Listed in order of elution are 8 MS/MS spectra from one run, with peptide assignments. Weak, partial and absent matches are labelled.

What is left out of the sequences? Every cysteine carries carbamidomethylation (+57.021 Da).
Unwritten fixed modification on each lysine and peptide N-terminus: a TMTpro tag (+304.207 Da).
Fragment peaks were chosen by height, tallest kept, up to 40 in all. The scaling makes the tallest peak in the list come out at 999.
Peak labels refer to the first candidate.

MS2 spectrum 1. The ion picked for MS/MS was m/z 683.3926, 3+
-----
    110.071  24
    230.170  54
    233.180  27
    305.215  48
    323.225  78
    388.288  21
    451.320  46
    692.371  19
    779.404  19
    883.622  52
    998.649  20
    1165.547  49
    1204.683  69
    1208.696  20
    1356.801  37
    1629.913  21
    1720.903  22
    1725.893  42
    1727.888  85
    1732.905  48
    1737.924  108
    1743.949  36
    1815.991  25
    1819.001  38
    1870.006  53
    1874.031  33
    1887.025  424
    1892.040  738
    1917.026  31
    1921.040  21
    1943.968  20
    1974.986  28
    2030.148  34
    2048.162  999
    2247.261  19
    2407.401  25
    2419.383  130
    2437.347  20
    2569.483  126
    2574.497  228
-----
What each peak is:
451.32,y(1)
883.62,y(2)
998.65,y(3)
1356.80,y(7)
1629.91,y(9)
692.37,b(3)
779.40,b(4)
1165.55,b(8)
2048.16,precursor
305.22,whole tag
Best hit: NCLSAAEDKK, 90%
Modifications: only the fixed ones
Share of listed intensity explained: 33%
Cleavages seen: 6 of 9
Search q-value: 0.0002

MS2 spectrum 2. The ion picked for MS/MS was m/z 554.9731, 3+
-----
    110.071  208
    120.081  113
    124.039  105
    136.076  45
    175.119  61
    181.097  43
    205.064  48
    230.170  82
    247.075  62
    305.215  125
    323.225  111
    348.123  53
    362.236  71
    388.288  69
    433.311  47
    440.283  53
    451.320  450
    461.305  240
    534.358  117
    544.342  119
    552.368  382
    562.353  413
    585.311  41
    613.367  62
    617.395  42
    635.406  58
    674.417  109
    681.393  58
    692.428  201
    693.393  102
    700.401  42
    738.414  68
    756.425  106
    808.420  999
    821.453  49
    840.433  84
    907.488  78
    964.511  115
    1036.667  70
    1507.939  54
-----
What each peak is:
451.32,y(1)
552.37,y(2)
756.43,y(4)
362.24,b(1)
461.31,b(2)
562.35,b(3)
693.39,b(4)
808.42,b(5)
907.49,b(6)
964.51,b(7)
635.41,y(3)-CH4SO
681.39,y(3)-H2O
692.43,y(4)-CH4SO
738.41,y(4)-H2O
544.34,b(3)-H2O
433.31,a(2)
534.36,a(3)
205.06,int. GM(ox)
247.08,int. MD
348.12,int. TMD
305.22,whole tag
Best hit: GVTMDVGM(ox)TK, 99%
Modifications: oxidation on M8
Share of listed intensity explained: 73%
Cleavages seen: 9 of 9
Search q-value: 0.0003

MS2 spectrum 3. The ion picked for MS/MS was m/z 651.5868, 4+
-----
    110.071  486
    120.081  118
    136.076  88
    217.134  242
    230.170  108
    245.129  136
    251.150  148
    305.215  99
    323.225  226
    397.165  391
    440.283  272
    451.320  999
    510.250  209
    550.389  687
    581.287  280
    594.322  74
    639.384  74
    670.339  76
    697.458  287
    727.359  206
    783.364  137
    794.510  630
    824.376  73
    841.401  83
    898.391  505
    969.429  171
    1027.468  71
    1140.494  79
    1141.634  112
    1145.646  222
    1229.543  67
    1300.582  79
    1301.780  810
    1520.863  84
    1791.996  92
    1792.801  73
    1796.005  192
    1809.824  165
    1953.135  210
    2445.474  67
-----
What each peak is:
451.32,y(1)
550.39,y(2)
697.46,y(3)
794.51,y(4)
1809.82,b(14)
1027.47,b(16)++
1792.80,b(14)-NH3
217.13,int. PF-CO
245.13,int. PF
251.15,int. HL
110.07,imm H
120.08,imm F
136.08,imm Y
305.22,whole tag
Best hit: CVHLAAMDANGYSDPFVK, 60%; or other, 40%

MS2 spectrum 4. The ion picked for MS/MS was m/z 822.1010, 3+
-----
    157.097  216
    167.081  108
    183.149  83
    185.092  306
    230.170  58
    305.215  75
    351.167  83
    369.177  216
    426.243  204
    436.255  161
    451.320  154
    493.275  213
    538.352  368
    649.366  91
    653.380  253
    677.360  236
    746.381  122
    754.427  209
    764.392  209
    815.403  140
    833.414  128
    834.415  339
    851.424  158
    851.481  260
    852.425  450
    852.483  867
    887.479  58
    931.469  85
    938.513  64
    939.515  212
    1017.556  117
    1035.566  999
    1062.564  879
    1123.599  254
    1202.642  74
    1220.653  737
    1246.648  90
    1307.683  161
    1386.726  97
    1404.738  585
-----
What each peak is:
451.32,y(1)
538.35,y(2)
653.38,y(3)
754.43,y(4)
851.48,y(5)
426.24,y(5)++
938.51,y(6)
1035.57,y(7)
436.26,b(1)
493.28,b(2)
677.36,b(4)
764.39,b(5)
851.42,b(6)
1017.56,y(7)-H2O
746.38,b(5)-H2O
833.41,b(6)-H2O
649.37,a(4)
369.18,int. PSPS
305.22,whole tag
Best hit: MGPSSSPIPSPSPSPTDSK, 99%
Modifications: only the fixed ones
Share of listed intensity explained: 42%
Cleavages seen: 12 of 18
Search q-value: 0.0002

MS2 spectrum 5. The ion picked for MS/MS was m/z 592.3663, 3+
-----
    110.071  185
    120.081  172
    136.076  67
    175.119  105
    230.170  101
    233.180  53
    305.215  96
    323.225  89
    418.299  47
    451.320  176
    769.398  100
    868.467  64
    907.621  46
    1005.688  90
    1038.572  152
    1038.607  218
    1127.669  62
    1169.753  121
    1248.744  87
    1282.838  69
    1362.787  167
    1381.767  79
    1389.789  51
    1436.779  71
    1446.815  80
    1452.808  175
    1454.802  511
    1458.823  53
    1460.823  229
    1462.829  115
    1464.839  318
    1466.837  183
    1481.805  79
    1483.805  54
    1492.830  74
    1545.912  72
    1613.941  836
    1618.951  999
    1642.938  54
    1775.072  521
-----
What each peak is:
175.12,y(1)
769.40,y(6)
868.47,y(7)
1038.57,y(9)
907.62,b(3)
1169.75,b(5)
1282.84,b(6)
1775.07,precursor
120.08,imm F
136.08,imm Y
305.22,whole tag
Best hit: KGLVYIFNGR, 90%
Modifications: only the fixed ones
Share of listed intensity explained: 22%
Cleavages seen: 6 of 9
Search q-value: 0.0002

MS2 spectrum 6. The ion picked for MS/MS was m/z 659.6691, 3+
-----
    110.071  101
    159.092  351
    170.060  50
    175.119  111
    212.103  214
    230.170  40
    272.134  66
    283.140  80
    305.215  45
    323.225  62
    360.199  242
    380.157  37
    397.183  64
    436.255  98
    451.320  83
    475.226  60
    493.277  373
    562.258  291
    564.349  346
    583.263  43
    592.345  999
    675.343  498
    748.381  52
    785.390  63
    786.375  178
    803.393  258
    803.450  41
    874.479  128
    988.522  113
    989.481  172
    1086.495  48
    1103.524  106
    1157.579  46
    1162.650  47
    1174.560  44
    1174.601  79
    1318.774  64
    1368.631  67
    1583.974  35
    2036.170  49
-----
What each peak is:
175.12,y(1)
360.20,y(3)
475.23,y(4)
562.26,y(5)
675.34,y(6)
803.39,y(7)
989.48,y(8)
1103.52,y(9)
1174.56,y(10)
436.26,b(1)
493.28,b(2)
592.35,b(3)
874.48,b(6)
988.52,b(7)
1174.60,b(8)
272.13,y(2)-NH3
785.39,y(7)-H2O
786.38,y(7)-NH3
1086.50,y(9)-NH3
1368.63,y(12)-NH3
1157.58,b(8)-NH3
564.35,a(3)
212.10,int. PN
283.14,int. PNA
397.18,int. PNAN
583.26,int. PNANW
159.09,imm W
305.22,whole tag
Best hit: MGVPNANWQLSDANR, 99%
Modifications: only the fixed ones
Share of listed intensity explained: 89%
Cleavages seen: 12 of 14
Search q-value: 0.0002

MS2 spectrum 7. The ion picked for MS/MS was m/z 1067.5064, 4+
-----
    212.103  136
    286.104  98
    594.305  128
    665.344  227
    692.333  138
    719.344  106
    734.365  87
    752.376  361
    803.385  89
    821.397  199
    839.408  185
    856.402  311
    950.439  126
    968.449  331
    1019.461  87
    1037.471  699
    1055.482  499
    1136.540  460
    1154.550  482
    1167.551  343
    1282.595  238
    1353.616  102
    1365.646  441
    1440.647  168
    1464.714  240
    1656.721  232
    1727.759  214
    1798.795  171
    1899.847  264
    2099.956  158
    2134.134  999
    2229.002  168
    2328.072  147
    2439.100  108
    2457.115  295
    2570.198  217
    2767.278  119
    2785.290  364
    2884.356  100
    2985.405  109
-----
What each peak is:
719.34,y(7)
856.40,y(8)
1167.55,y(11)
1353.62,y(13)
1440.65,y(14)
1656.72,y(16)
1727.76,y(17)
1798.80,y(18)
1899.85,y(19)
2099.96,y(21)
2229.00,y(22)
2328.07,y(23)
2457.12,y(24)
2570.20,y(25)
2785.29,y(27)
2884.36,y(28)
594.31,b(3)
665.34,b(4)
752.38,b(5)
839.41,b(6)
968.45,b(7)
1055.48,b(8)
1154.55,b(9)
2439.10,y(24)-H2O
2767.28,y(27)-H2O
734.37,b(5)-H2O
821.40,b(6)-H2O
1037.47,b(8)-H2O
1136.54,b(9)-H2O
1365.65,b(11)-H2O
1464.71,b(12)-H2O
Best hit: SSDASSESVQTVSQIEVESLTAASESADVPDHTNANSGR, 99%
Modifications: only the fixed ones
Share of listed intensity explained: 80%
Cleavages seen: 23 of 38
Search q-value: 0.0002

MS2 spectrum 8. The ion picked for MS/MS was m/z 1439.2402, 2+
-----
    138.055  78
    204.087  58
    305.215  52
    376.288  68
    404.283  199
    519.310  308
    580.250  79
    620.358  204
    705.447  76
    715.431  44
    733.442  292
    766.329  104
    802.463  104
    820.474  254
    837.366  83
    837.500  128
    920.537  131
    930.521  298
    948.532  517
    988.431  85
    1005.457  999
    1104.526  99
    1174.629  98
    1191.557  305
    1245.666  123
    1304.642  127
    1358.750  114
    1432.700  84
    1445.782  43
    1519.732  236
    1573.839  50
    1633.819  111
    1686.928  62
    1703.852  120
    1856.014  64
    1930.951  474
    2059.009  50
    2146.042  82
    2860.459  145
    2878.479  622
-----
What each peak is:
580.25,y(5)
766.33,y(6)
837.37,y(7)
1005.46,y(9)
1104.53,y(10)
1191.56,y(11)
1304.64,y(12)
1432.70,y(13)
1519.73,y(14)
1703.85,y(16)
404.28,b(1)
519.31,b(2)
620.36,b(3)
733.44,b(4)
820.47,b(5)
948.53,b(6)
1174.63,b(8)
1245.67,b(9)
1358.75,b(10)
1445.78,b(11)
1573.84,b(12)
1686.93,b(13)
988.43,y(9)-NH3
715.43,b(4)-H2O
802.46,b(5)-H2O
930.52,b(6)-H2O
376.29,a(1)
705.45,a(4)
920.54,a(6)
305.22,whole tag
Best hit: VDTLSQPEALSQISVPAAWCTSGR, 99%
Modifications: only the fixed ones
Share of listed intensity explained: 75%
Cleavages seen: 17 of 23
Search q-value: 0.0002

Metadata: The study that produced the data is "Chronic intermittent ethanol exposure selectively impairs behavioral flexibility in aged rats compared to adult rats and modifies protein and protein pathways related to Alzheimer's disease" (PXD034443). The sample analysed here came from Rattus norvegicus. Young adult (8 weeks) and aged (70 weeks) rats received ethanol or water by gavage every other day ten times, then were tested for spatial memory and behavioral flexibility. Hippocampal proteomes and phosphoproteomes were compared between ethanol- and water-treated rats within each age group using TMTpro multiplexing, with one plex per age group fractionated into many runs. Sample conditions: material: hippocampus; time: young adult (8 weeks old at start); tmt mix: ethanol gavage and water gavage rats; fraction: 5. The digesting enzyme was trypsin. Mass spectrometer used: Q Exactive HF.